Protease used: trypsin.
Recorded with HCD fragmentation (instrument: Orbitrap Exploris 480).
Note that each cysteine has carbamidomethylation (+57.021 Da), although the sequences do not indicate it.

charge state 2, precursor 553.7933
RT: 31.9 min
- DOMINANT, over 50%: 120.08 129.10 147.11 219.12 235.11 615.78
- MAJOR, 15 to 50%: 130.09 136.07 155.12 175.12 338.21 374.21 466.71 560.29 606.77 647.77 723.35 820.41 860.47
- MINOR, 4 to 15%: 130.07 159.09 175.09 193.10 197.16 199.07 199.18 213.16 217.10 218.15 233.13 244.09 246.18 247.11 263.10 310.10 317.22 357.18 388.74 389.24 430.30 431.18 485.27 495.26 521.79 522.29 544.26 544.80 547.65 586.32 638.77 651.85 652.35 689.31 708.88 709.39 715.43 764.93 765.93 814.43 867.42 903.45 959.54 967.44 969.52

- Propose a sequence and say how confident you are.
  M[Oxidation]VSDDILVAK
Conf.: very strong, 99%

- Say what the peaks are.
  y(1)-H2O: 129.10
a(2): 219.12
y(1): 147.11
y(1)-NH3: 130.09
y(8): 860.47
y(2): 218.15
b(2): 247.11
prec-CH4SO 2+: 521.79
y(3): 317.22
y(4): 430.30
y(9): 959.54

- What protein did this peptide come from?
  DNA-directed RNA polymerases I and III subunit RPAC1 (rpac-40, Q9UAY9), residues 213 to 222.

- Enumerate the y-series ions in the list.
  y1, y2, y3, y4, y8 and y9.